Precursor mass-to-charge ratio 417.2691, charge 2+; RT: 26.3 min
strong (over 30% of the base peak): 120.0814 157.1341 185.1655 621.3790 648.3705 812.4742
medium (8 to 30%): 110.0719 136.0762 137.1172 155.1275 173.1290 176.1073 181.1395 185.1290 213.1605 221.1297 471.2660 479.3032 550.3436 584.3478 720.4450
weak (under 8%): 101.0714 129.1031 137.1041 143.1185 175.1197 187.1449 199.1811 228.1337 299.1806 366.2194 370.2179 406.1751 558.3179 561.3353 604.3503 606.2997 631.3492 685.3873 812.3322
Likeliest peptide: IVAALNAR[Label:13C(6)]
ID confidence: 99%
Modifications: a heavy SILAC label on R8 | Elemental formula: C30[13C]6H66N12O10 | Theoretical neutral mass: 832.5226 Da | Matched intensity: 48% | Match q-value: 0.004 | Organism: Homo sapiens | Order not shown by the fragments: N6-A7
Fragment assignments:
- 157.1341: internal AL-CO
- 181.1395: y1+
- 185.1290: internal AL
- 185.1655: a2+
- 213.1605: b2+
- 228.1337: internal LN
- 366.2194: y3+
- 479.3032: y4+
- 550.3436: y5+
- 604.3503: y6-NH3+
- 621.3790: y6+
- 720.4450: y7+

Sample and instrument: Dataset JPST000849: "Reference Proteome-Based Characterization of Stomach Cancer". The sample under study is from Homo sapiens. Conditions of this sample: strain: SNU-16; material: cells; health: stomach cancer; fraction: fraction 6. The digest was prepared with trypsin. Fragmentation: HCD; instrument: Q Exactive.